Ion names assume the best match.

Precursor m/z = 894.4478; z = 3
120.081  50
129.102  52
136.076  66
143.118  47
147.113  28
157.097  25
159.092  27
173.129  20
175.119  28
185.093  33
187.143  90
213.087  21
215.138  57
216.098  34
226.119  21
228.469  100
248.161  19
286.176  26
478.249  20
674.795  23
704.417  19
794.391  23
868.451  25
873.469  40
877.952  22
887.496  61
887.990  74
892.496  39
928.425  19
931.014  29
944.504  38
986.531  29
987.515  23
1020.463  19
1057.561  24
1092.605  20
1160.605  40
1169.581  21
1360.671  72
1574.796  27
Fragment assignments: 129.102: y1-H2O, 143.118: a2, 147.113: y1, 248.161: y2, 478.249: y4, 704.417: y6, 892.496: y8, 1092.605: y10
Possible identities:
1. AVPDMLKDMATETDASLSTLLTETK [0.90]
Modified residues: none
Intensity explained: 17%
Bonds covered: 6 of 24
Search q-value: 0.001
Protein match: Tudor and KH domain-containing protein (TDRKH, Q9Y2W6)
Protein positions: 504-528

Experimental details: Biological source: Homo sapiens. Nuclear extracts (5 mg) immunoprecipitated with mNeonGreen-Trap magnetic agarose beads, on-bead trypsin/LysC digestion, C18 StageTip desalting; label-free nanoLC-MS/MS on Orbitrap Exploris 480. Sample conditions: strain: HEK-293T; material: nuclear extract; extract: mNeonGreen-Trap immunoprecipitation. Protein digestion was performed with trypsin. Instrument: Orbitrap Exploris 480, HCD.